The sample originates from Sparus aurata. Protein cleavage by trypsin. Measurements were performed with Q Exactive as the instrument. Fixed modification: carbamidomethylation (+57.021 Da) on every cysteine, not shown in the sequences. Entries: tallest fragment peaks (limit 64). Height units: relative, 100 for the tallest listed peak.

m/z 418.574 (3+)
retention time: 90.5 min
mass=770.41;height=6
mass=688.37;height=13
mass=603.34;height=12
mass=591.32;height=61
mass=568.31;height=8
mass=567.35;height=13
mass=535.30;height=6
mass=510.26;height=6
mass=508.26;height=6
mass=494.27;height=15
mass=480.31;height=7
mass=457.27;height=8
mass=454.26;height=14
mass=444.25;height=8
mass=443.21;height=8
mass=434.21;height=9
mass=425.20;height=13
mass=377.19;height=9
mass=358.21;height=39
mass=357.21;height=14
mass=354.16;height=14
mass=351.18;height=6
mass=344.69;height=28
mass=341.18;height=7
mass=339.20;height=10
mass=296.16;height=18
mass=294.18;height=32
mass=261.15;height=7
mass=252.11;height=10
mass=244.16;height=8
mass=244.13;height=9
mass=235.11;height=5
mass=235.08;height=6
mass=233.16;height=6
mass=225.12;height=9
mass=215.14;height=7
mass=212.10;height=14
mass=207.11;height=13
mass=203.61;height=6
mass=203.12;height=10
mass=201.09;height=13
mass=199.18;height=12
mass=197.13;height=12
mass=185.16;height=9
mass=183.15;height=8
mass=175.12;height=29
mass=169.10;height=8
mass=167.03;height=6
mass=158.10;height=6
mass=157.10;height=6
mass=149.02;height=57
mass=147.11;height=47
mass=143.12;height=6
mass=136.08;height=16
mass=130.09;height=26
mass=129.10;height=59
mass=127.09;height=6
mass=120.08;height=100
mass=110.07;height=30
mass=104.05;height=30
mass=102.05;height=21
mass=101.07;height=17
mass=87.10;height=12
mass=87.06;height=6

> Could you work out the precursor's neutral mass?
Computed: 1252.700 Da. Method: (m/z − 1.00728) × 3.

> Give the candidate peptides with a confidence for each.
ELEALIQVPNK
Probability: 99%

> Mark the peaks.
imm N at 87.06; imm Q at 101.07; a1 at 102.05; y1-H2O at 129.10; y1-NH3 at 130.09; y1 at 147.11; a2 at 215.14; b2-H2O at 225.12; y2-NH3 at 244.13; y2 at 261.15; y3-NH3 at 341.18; b3-H2O at 354.16; y3 at 358.21; b4-H2O at 425.20; b4 at 443.21; y4 at 457.27; y5-NH3 at 568.31

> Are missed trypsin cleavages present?
No.

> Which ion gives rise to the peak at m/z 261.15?
The peak at m/z 261.15 is the ion y2, which here means the last 2 residues (NK), charge 1+.